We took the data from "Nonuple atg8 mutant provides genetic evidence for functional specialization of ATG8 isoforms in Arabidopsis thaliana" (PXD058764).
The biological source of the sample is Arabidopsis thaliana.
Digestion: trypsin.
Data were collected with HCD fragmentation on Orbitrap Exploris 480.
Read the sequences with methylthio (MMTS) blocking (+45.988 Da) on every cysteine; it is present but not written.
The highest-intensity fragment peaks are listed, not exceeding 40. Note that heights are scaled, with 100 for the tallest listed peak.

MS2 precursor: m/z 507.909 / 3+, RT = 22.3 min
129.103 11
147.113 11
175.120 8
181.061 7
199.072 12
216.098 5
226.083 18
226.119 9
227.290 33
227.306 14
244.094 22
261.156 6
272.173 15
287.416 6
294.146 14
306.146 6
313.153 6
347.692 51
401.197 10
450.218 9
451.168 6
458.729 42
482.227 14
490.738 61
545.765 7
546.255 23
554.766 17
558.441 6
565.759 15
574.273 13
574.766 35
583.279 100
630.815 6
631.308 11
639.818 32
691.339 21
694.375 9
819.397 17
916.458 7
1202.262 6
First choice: ENLGQGNDHERPR
Certainty: confident
Mods: none
Molecular formula: C60H96N24O23
Matched intensity: 62%
Precursor neutral mass: 1520.705 Da
Assignments:
| m/z | ion |
|---|---|
| 175.120 | y1+ |
| 216.098 | a2+ |
| 226.083 | b2-H2O+ |
| 244.094 | b2+ |
| 272.173 | y2+ |
| 347.692 | y5++ |
| 482.227 | y8-NH3++ |
| 490.738 | y8++ |
| 545.765 | y9-H2O++ |
| 546.255 | y9-NH3++ |
| 554.766 | y9++ |
| 574.273 | y10-H2O++ |
| 574.766 | y10-NH3++ |
| 583.279 | y10++ |
| 630.815 | y11-H2O++ |
| 631.308 | y11-NH3++ |
| 639.818 | y11++ |
| 694.375 | y5+ |